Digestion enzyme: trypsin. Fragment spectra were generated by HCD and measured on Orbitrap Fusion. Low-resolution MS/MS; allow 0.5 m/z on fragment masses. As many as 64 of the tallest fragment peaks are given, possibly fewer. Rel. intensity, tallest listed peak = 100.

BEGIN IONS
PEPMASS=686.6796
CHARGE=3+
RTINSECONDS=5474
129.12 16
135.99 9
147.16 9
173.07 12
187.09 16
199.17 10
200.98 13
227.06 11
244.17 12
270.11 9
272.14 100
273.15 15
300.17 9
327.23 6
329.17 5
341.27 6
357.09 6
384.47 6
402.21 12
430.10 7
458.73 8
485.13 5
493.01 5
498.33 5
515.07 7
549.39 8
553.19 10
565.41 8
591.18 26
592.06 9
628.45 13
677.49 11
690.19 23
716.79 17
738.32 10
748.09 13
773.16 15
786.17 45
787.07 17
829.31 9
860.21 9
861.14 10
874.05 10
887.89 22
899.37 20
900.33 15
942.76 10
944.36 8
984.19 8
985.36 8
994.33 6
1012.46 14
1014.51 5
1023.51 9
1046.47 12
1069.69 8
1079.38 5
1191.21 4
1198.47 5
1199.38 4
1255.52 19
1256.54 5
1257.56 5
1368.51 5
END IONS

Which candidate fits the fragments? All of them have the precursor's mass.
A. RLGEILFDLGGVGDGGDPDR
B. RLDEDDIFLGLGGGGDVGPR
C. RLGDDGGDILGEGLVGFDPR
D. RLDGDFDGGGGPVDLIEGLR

Answer: C (RLGDDGGDILGEGLVGFDPR). b and y ion matches: 7 for A, 7 for B, 18 for C and 6 for D.

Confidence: near certain, 99%
What each peak is: 129.12 a1 | 270.11 b2 | 272.14 y2 | 327.23 b3 | 402.21 y7²⁺ | 591.18 y5 | 592.06 y5+i | 690.19 y6 | 786.17 b8 | 787.07 b8+i | 899.37 b9 | 900.33 b9+i | 1012.46 b10 | 1046.47 y10 | 1198.47 b12 | 1199.38 b12+i | 1255.52 b13 | 1256.54 b13+i | 1368.51 b14